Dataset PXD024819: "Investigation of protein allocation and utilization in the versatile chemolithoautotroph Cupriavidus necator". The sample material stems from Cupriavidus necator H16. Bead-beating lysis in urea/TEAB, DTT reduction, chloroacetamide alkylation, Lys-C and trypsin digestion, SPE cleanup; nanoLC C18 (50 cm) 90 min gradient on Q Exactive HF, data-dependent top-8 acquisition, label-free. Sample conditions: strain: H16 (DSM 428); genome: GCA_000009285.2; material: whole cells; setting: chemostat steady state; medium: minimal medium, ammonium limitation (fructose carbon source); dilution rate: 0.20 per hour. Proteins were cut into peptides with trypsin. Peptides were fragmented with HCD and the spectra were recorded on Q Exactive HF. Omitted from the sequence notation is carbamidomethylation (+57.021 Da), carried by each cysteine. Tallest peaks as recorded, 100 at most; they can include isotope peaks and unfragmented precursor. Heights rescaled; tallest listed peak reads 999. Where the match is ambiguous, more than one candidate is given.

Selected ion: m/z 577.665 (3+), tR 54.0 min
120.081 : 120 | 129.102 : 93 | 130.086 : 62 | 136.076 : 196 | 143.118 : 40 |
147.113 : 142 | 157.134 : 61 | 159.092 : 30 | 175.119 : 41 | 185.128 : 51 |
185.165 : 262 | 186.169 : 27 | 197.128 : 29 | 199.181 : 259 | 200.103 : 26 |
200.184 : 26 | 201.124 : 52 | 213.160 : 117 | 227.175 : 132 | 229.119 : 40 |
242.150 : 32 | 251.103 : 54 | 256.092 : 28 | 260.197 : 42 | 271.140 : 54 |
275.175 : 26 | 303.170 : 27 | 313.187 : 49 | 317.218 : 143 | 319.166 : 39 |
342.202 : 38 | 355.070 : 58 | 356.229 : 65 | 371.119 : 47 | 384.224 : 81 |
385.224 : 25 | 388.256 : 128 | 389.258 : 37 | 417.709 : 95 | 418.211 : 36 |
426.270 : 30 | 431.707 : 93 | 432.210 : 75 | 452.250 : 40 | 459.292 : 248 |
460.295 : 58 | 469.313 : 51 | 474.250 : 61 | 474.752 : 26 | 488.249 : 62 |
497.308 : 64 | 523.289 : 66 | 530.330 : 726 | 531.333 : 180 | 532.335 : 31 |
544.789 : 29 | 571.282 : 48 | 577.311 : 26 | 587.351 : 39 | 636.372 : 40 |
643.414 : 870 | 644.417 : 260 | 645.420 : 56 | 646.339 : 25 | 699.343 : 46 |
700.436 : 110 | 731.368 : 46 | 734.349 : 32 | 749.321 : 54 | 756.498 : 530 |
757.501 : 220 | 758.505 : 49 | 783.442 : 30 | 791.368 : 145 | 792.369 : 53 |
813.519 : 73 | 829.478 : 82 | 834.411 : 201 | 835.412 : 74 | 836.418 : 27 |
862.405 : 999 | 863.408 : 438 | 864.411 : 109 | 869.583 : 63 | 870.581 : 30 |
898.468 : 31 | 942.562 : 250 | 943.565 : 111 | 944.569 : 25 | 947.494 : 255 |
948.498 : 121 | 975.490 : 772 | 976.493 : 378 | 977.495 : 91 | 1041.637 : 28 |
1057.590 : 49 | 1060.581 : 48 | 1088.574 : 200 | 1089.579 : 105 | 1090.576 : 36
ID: LDRGEYGAIILAAAGLK
Certainty: 99%
Not ruled out: none in contention
Modifications: none; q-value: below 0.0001; Protein: Porphobilinogen deaminase (hemC, Q0K7M5); Residues: 174-190; Protein's organism: Cupriavidus necator; Neutral mass: 1729.973 Da; Order taken from the database: L1-D2, R3-E5
Peak labels: 129.102 y1-18; 130.086 y1-17; 136.076 Imm-Y; 147.113 y1; 157.134 AI-28 internal; 185.128 AI internal; 199.181 II-28 internal; 200.103 AAG internal; 200.184 II-28 internal M+1; 201.124 a2; 227.175 II internal; 229.119 b2; 242.150 GAI internal; 260.197 y2; 271.140 AAAG internal; 313.187 AAGL internal; 317.218 y3; 388.256 y4; 389.258 y4 M+1; 431.707 b8^2+; 432.210 b8^2+ M+1; 459.292 y5; 460.295 y5 M+1; 488.249 b9^2+; 530.330 y6; 531.333 y6 M+1; 532.335 y6 M+2; 544.789 b10^2+; 571.282 b5; 636.372 y13-18^2+; 643.414 y7; 644.417 y7 M+1; 645.420 y7 M+2; 734.349 b6; 756.498 y8; 757.501 y8 M+1; 758.505 y8 M+2; 791.368 b7; 792.369 b7 M+1; 834.411 a8; 835.412 a8 M+1; 836.418 a8 M+2; 862.405 b8; 863.408 b8 M+1; 864.411 b8 M+2; 869.583 y9; 870.581 y9 M+1; 947.494 a9; 948.498 a9 M+1; 975.490 b9; 976.493 b9 M+1; 977.495 b9 M+2; 1060.581 a10; 1088.574 b10; 1089.579 b10 M+1; 1090.576 b10 M+2
Probably co-isolated: AAALEILLEGR, charge 2, m/z 578.34; its peaks: 175.119 y1; 587.351 y5; 700.436 y6; 829.478 y7; 942.562 y8